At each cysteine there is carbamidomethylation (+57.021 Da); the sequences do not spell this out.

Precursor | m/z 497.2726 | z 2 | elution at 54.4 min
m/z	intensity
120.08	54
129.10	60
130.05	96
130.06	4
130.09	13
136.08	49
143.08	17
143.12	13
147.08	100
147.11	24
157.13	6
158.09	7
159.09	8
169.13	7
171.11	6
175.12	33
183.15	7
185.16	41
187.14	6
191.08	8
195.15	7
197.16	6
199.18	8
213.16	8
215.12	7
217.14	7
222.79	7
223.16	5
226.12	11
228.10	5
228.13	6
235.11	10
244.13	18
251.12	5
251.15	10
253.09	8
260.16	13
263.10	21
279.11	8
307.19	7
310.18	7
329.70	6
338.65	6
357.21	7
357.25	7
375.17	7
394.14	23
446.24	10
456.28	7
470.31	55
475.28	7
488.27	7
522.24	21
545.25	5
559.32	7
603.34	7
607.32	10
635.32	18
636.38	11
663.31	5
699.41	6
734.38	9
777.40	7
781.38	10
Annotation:
ion	m/z
y1	147.08
y2	260.16
y6	781.38
b2	213.16
b4	456.28
b5	603.34
b6	734.38
y1-NH3	130.05
b2-H2O	195.15
a2	185.16
precursor-H2O²⁺	488.27
IKD internal	357.21
DFM internal	394.14
KDFM internal	522.24
imm. F	120.08
Rank 1: VIKDFMIQ (0.95)
Calculated monoisotopic mass: 992.5365 Da | Intensity explained: 41% | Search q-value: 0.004 | Precursor neutral mass: 992.531 Da | Peptide ends: one end was not made by the enzyme | Stretches of unproven order: V1-I2, K3-D4

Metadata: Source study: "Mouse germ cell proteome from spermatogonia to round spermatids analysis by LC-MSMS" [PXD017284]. The material is from Mus musculus. Recorded for this sample: material: male germ cells; fraction: fraction 4. The protease used was trypsin. Acquisition details: instrument Q Exactive HF, fragmentation HCD.